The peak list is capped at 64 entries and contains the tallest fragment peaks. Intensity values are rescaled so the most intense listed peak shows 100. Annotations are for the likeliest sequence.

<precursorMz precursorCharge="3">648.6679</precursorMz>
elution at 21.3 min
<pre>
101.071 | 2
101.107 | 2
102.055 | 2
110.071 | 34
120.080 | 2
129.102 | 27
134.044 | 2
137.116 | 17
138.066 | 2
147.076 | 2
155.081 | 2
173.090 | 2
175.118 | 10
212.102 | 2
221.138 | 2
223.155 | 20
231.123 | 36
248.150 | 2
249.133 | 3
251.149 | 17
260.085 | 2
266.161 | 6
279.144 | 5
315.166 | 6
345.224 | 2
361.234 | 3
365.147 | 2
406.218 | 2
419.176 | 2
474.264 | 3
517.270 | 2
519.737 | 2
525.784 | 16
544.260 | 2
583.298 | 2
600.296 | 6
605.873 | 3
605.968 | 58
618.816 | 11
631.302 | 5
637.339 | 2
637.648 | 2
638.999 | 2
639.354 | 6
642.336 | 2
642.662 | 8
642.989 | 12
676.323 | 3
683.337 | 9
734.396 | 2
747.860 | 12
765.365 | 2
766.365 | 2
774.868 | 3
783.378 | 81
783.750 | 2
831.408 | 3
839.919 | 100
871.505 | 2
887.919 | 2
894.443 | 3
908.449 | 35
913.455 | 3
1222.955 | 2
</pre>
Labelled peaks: 175.12: y1, 345.22: y3, 474.26: y4, 766.37: y6, 525.78: y8++, 583.30: y9++, 618.82: y10++, 683.34: y11++, 747.86: y12++, 783.38: y13++, 839.92: y14++, 908.45: y15++, 605.97: y15+++, 266.16: b2, 517.27: y8-NH3++, 774.87: y13-NH3++, 831.41: y14-NH3++, 248.15: b2-H2O, 249.13: b2-NH3, 361.23: b3-H2O, 101.11: a1, 642.66: parent-H2O+++, 642.99: parent-NH3+++, 223.16: HI-CO internal, 251.15: HI internal, 102.06: E immonium, 110.07: H immonium
Putative peptide: KHIAEEADRKYEEVAR (99%)
Molecular formula: C83H134N26O28
Precursor error: -2.2 ppm
Explained intensity: 74%
Bond coverage: 12 of 15
Neutral mass: 1942.982 Da
Residues the ladder does not order: R9-K10, Y11-E12, V14-A15

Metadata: Sample organism: Homo sapiens. Recorded for this sample: material: cell lysate; method: SILAC, Q Exactive; silac pair: MCF-10A vs MCF-7. Dissociation method: HCD.